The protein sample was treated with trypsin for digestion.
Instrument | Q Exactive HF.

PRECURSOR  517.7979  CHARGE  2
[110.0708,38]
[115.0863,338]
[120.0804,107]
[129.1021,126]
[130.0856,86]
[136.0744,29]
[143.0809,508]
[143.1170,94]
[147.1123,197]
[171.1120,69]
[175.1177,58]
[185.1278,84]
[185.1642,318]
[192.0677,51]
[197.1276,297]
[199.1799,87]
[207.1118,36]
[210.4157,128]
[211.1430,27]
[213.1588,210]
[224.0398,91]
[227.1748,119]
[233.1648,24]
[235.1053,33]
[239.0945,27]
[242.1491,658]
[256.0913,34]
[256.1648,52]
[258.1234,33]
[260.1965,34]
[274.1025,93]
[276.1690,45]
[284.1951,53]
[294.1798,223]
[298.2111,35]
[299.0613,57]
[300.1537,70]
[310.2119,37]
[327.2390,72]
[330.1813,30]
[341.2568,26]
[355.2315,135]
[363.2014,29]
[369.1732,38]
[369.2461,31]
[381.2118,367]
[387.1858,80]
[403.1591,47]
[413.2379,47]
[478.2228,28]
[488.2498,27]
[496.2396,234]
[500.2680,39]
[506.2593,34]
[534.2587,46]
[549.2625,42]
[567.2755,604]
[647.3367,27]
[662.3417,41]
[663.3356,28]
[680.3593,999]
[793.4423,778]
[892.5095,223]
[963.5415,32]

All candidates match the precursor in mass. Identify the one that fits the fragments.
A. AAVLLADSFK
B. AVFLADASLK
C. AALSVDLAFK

A
Matching the b and y ions to the spectrum gives 12 for A, 4 for B and 6 for C.

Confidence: 0.99
Interpreted peaks:
y1	147.1123
y2	294.1798
y3	381.2118
y4	496.2396
y5	567.2755
y6	680.3593
y7	793.4423
y8	892.5095
y9	963.5415
b2	143.0809
b3	242.1491
b4	355.2315
y1-H2O	129.1021
y1-NH3	130.0856
y2-H2O	276.1690
y3-H2O	363.2014
y4-H2O	478.2228
y5-H2O	549.2625
y6-H2O	662.3417
y6-NH3	663.3356
a2	115.0863
a4	327.2390
int. AV-CO	143.1170
int. AV	171.1120
int. LA	185.1278
int. VL-CO	185.1642
int. LL-CO	199.1799
int. SF-CO	207.1118
int. VL	213.1588
int. LL	227.1748
int. SF	235.1053
int. ADS-H2O	256.0913
int. ADS	274.1025
int. AVL	284.1951
int. LLA	298.2111
int. LAD	300.1537
int. LADS	387.1858
int. LLAD	413.2379
imm. F	120.0804